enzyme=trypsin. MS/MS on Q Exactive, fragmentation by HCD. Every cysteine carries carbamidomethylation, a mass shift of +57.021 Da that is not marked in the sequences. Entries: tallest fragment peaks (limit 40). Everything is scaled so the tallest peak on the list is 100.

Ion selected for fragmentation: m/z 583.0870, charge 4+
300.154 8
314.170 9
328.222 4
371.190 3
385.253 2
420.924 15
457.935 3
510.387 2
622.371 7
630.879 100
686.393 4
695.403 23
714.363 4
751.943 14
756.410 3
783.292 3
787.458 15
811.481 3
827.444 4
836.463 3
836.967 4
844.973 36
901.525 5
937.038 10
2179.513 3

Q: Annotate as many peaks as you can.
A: 385.25 [y3], 811.48 [y7], 630.88 [y11²⁺], 420.92 [y11³⁺], 695.40 [y12²⁺], 751.94 [y13²⁺], 787.46 [y14²⁺], 844.97 [y15²⁺], 901.53 [y16²⁺], 937.04 [y17²⁺], 328.22 [b3], 756.41 [b7], 827.44 [b8], 622.37 [y11-NH3²⁺], 686.39 [y12-H2O²⁺], 836.46 [y15-NH3²⁺], 300.15 [internal-AID], 314.17 [internal-LEA], 371.19 [internal-AIDA], 836.97 [y15-NH3²⁺ isotope]

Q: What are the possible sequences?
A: TLLEAIDAIEPPVRPSNKPLR (prob. 99%)

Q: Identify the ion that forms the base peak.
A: m/z 630.879, ion y11²⁺, the last 11 residues (PPVRPSNKPLR), charge 2+.

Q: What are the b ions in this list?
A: b3, b7 and b8.

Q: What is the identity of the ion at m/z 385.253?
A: Assignment for m/z 385.253: y3, i.e. the last 3 residues (PLR), charge 1+.